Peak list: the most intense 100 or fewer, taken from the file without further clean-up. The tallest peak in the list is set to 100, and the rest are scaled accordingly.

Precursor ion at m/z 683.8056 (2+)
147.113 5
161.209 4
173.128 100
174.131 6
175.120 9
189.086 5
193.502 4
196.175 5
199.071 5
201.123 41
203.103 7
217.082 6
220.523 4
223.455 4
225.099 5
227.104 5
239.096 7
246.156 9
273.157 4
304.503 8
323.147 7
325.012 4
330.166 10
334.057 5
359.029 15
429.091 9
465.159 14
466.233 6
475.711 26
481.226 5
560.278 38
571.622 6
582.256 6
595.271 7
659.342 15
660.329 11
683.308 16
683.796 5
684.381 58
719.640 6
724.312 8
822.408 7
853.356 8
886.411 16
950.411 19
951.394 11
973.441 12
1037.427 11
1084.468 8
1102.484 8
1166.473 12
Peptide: TVESPEEEAM[Oxidation]TK, near certain, 99%
PTMs: oxidation on M10
Elemental formula: C55H91N13O25S
Calculated mass: 1365.5970 Da
Share of listed intensity explained: 50%
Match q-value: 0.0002
Cleavage: one end was not made by the enzyme
Annotation:
147.11  y1
173.13  a2
174.13  a2 isotope
189.09  internal-ES-28
199.07  internal-ES-18
201.12  b2
217.08  internal-ES
227.10  internal-PE
330.17  b3
466.23  y4
475.71  y8^2
595.27  y5
724.31  y6
853.36  y7
886.41  y8-64
950.41  y8
973.44  y9-64
1037.43  y9
1102.48  y10-64
1166.47  y10

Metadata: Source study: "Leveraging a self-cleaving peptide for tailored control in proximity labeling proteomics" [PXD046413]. The sample material stems from Homo sapiens. Sample conditions: material: cells; extract: streptavidin pull-down of biotinylated proteins. Protease for the digest: trypsin. Data acquired on Q Exactive HF. Where isotope peaks gave a fragment's charge, it was converted to its singly charged m/z.